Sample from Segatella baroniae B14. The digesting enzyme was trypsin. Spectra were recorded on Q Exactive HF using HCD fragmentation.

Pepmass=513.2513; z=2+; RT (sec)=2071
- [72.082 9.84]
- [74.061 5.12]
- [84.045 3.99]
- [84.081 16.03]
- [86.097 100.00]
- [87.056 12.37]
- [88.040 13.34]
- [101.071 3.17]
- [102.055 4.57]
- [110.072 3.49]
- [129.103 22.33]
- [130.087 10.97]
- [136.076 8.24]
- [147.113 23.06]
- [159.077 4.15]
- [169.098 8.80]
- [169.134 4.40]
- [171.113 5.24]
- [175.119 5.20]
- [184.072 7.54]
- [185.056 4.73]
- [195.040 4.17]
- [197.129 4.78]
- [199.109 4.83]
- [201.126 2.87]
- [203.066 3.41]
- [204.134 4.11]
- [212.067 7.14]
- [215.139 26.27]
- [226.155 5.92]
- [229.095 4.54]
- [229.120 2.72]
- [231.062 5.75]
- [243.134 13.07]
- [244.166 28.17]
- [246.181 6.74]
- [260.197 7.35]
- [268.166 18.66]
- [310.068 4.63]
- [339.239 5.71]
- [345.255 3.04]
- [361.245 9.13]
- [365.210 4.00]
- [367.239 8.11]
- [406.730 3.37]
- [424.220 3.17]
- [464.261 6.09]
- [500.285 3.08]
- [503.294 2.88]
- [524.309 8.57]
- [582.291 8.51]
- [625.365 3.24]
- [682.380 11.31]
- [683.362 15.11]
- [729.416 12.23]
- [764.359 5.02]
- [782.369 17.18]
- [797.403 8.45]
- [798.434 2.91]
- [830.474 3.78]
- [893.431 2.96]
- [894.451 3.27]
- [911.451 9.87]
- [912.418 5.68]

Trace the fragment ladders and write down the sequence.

Neutral precursor mass: 1024.488 Da, from m/z 513.2513 at charge 2+.

y ladder (C-terminus first), start = water + proton (19.018):
y1 147.113: +128.095 = K
y2 260.197: +113.084 = L/I
y3 361.245: +101.048 = T
y4 524.309: +163.064 = Y
y5 625.365: +101.056 = T
y6 682.380: +57.015 = G
y7 797.403: +115.023 = D
y8 911.451: +114.048 = N
What is left from the last y ion to MH+: 114.04 = N

The peptide that matches is NNDGTYTLK, with a calculated mass of 1024.483 Da. The masses do not tell L from I, so that choice is not read from the ladders.

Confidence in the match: good
Peak annotations:
y1 147.113
y2 260.197
y3 361.245
y4 524.309
y5 625.365
y6 682.380
y7 797.403
y8 911.451
b2 229.095
y1-H2O 129.103
y1-NH3 130.087
y8-H2O 893.431
b2-NH3 212.067
a1 87.056
immonium T 74.061
immonium K-NH3 84.081
immonium L/I 86.097
immonium D 88.040
immonium Y 136.076